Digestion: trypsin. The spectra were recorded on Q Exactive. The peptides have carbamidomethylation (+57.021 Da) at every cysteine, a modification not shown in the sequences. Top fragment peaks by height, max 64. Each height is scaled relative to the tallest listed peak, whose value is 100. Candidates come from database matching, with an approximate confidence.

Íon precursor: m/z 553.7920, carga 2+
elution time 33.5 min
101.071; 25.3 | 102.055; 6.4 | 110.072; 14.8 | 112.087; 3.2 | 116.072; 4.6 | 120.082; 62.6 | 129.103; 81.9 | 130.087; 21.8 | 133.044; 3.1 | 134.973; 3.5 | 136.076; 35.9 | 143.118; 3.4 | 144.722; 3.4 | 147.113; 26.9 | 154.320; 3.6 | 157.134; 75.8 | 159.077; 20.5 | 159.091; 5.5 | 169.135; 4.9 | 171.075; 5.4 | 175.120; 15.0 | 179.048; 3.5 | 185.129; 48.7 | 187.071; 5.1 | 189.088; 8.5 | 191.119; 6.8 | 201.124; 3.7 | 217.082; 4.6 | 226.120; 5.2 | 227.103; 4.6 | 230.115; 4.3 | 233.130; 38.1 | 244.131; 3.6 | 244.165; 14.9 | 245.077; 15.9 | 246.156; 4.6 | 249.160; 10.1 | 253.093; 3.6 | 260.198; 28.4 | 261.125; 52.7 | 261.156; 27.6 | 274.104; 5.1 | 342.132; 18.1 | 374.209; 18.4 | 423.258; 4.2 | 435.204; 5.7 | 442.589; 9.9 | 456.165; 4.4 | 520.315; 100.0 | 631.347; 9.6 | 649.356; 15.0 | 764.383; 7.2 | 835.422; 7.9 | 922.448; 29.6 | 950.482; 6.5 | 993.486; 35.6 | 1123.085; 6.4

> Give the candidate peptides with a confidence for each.
IASADEPYIK
ID confidence: confident

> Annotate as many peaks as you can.
imm E (102.055), y1-H2O+ (129.103), y1-NH3+ (130.087), imm Y (136.076), y1+ (147.113), a2+ (157.134), int AS (159.077), b2+ (185.129), int AD (187.071), int DE-CO (217.082), int EP (227.103), int ASA (230.115), int PY-CO (233.130), a3+ (244.165), int DE (245.077), y2+ (260.198), int PY (261.125), int SAD (274.104), int DEP (342.132), int PYI (374.209), y3+ (423.258), y4+ (520.315), y5-H2O+ (631.347), y5+ (649.356), y6+ (764.383), y7+ (835.422), y8+ (922.448), y9+ (993.486)

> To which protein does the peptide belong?
Elongation factor 4 (lepA, A0A0B7GSE2, Treponema phagedenis), residues 399 to 408; the same sequence is also encoded elsewhere (other genes: 1).

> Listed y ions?
y1, y2, y3, y4, y5, y6, y7, y8 and y9.